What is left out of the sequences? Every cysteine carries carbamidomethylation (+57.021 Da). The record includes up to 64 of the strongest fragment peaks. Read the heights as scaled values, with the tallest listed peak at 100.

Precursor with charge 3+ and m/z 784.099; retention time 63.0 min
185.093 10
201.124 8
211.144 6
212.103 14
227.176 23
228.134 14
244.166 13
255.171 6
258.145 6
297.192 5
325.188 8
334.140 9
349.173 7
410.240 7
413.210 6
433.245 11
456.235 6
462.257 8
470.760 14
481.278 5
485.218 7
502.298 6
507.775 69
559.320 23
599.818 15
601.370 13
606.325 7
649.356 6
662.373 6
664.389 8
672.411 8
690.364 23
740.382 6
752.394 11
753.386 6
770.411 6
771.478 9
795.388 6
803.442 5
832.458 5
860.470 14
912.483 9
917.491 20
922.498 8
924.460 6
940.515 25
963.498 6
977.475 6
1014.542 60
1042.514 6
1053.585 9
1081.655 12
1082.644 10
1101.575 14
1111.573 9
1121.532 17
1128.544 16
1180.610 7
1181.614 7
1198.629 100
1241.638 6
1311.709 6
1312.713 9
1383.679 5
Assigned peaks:
mz,ion
1198.629,y13
507.775,y11++
1014.542,y11
940.515,b10
559.320,y6
690.364,y7
917.491,y10
599.818,y13++
228.134,b2
860.470,y9
1101.575,y12
212.103,PGG internal
752.394,b8-H2O
185.093,PS internal
1053.585,b11
922.498,b10-H2O
325.188,PGGL internal
201.124,LS internal
1181.614,y13-NH3
1180.610,y13-H2O
770.411,b8
649.356,y14++
258.145,y2-NH3
502.298,y5
753.386,b8-NH3
803.442,y8
Proposed peptide: VQAGVDLSLGLVPSPGGLMGGGLQK
Posterior probability: 99%
Cleavages seen: 13 of 24
From protein: Translocase of outer membrane 40 kDa subunit (FUG_LOCUS421448, A0A2H3HET7)
Protein's organism: Gibberella zeae

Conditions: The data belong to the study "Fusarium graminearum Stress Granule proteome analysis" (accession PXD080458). The sample originates from Fusarium graminearum. Recorded for this sample: extract: stress granule-enriched fraction. The digestion used trypsin. MS instrument: Q Exactive.